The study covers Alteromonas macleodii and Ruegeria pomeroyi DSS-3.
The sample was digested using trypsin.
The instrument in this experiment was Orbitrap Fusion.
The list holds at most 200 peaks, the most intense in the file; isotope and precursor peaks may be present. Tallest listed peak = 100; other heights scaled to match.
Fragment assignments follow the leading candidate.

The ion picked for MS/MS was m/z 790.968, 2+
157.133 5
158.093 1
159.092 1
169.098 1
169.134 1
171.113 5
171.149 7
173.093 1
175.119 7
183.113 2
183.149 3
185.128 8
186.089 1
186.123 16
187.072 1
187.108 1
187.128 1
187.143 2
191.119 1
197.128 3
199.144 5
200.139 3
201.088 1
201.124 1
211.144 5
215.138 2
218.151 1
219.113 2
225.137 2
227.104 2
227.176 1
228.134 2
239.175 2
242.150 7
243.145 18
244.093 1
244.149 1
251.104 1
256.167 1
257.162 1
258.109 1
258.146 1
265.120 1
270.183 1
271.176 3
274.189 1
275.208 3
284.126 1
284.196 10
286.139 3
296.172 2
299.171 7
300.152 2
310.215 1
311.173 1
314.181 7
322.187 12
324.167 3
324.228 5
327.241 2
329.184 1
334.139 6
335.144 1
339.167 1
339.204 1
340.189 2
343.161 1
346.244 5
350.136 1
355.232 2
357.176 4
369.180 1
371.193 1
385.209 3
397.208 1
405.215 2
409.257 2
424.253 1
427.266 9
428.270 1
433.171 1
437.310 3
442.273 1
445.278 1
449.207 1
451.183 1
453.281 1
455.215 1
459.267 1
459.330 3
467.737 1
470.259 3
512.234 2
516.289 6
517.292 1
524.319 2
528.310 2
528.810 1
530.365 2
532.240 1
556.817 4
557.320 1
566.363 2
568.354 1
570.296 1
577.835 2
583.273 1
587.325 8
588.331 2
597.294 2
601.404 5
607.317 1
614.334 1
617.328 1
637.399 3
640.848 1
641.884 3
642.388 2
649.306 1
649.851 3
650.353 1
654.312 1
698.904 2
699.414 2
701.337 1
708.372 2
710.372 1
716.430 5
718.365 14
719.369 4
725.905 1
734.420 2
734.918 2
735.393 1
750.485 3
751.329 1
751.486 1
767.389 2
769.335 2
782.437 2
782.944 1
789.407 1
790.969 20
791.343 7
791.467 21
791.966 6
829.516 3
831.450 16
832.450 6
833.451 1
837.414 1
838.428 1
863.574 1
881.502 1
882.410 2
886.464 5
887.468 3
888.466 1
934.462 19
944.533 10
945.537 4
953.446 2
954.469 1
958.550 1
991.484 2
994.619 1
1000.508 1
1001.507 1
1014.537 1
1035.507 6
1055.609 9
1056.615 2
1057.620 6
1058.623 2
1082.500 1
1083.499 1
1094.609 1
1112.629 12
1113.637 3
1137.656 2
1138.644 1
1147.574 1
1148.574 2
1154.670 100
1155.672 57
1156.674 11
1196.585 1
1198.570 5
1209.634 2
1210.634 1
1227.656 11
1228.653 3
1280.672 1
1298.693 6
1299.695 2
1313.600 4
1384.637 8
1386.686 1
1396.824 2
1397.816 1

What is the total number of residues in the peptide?
The peptide has 16 residues.

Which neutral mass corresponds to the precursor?
First m/z − 1.00728, then × 2: 1579.921 Da.

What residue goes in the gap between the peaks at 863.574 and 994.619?
Peak-to-peak difference 131.045; matches methionine (M), residue mass 131.040.

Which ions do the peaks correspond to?
175.119 is y_1+ +R, 274.189 is y_2+ +V, 459.267 is y_4+ +GQ, 516.289 is y_5+ +G, 587.325 is y_6+ +A, 718.365 is y_7+ +M, 831.450 is y_8+ +L, 944.533 is y_9+ +L, 1057.620 is y_10+ +L, 1154.670 is y_11+ +P, 577.835 is y_11++, 641.884 is y_12++ +K, 698.904 is y_14++ +GG, 734.420 is y_15++ +A, 185.128 is b_2+ +LA, 242.150 is b_3+ +G, 299.171 is b_4+ +G, 427.266 is b_5+ +K, 524.319 is b_6+ +P, 637.399 is b_7+ +L, 750.485 is b_8+ +L, 863.574 is b_9+ +L, 994.619 is b_10+ +M, 158.093 is y_1-NH3+, 257.162 is y_2-NH3+, 570.296 is y_6-NH3+, 701.337 is y_7-NH3+, 409.257 is b_5-H2O+, 157.133 is a_2+, 271.176 is a_4+, 790.969 is precursor++, 183.149 is PL-CO internal, 186.089 is GQ internal, 186.123 is GK internal, 200.139 is QV-CO internal, 211.144 is PL internal, 227.176 is LL internal, 228.134 is QV internal, 243.145 is GGK internal, 314.181 is AGGK internal, 324.228 is PLL internal, 437.310 is PLLL internal, 568.354 is PLLLM internal, 187.128 is GK internal M+1, 244.149 is GGK internal M+1, 428.270 is b_5+ M+1, 517.292 is y_5+ M+1, 588.331 is y_6+ M+1, 642.388 is y_12++ M+1, 719.369 is y_7+ M+1, 734.918 is y_15++ M+1, 751.486 is b_8+ M+1, 791.467 is precursor++ M+1, 791.966 is precursor++ M+2, 832.450 is y_8+ M+1, 833.451 is y_8+ M+2, 945.537 is y_9+ M+1, 1058.623 is y_10+ M+1, 1155.672 is y_11+ M+1, 1156.674 is y_11+ M+2

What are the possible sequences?
LAGGKPLLLMAGGQVR
Confidence: very high, 99%
Apparently also in the isolation window: VVADYTPETAVDFR (2+, m/z 791.89): 199.144 is b_2+, 270.183 is b_3+, 322.187 is y_2+, 385.209 is b_4+, 607.317 is y_5+, 837.414 is y_7+, 934.462 is y_8+, 1035.507 is y_9+, 1198.570 is y_10+, 1313.600 is y_11+, 1384.637 is y_12+